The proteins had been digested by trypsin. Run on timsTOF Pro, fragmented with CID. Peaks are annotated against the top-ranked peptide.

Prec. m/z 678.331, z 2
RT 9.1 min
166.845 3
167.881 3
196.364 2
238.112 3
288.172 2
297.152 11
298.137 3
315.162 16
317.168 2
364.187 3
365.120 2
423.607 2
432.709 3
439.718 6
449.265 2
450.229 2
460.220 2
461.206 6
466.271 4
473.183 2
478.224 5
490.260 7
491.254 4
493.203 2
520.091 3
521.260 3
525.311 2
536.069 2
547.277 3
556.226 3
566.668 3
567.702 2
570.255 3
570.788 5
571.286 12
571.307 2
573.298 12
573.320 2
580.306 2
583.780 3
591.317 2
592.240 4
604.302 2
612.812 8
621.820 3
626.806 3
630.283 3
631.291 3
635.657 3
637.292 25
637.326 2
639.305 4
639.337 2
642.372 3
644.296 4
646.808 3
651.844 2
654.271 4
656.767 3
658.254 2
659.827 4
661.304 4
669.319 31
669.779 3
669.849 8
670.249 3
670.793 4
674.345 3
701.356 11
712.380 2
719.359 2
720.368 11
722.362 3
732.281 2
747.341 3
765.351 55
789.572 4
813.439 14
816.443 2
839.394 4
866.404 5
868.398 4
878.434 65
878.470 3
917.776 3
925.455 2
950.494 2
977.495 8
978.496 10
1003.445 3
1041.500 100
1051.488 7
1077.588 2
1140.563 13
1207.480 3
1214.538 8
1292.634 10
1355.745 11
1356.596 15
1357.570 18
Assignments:
y4	490.260
y5	637.292
y6	765.351
y7	878.434
y7²⁺	439.718
y8	1041.500
y8²⁺	521.260
y9	1140.563
y9²⁺	570.788
b3	315.162
b4	478.224
b5	591.317
b6	719.359
b7	866.404
y6-H2O	747.341
y8-CH4SO	977.495
y10-NH3²⁺	612.812
b3-H2O	297.152
b3-NH3	298.137
b4-H2O	460.220
b4-NH3	461.206
b5-H2O	573.298
b6-H2O	701.356
a4	450.229
parent-H2O²⁺	669.319
int(TVY)	364.187
y8-CH4SO 13C	978.496
Sequence: NTVYLQM[+15.9949]N[+0.9840]SLR, probability 95%
Elemental formula: C57H94N16O20S; Monoisotopic mass: 1354.6551 Da; Bond coverage: 6 of 10; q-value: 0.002; From protein: Immunoglobulin alpha-2 heavy chain (P0DOX2); Protein positions: 76-86; Species: Homo sapiens; Observed mass: 1354.647 Da; Residues the ladder does not order: N1-T2, N8-R11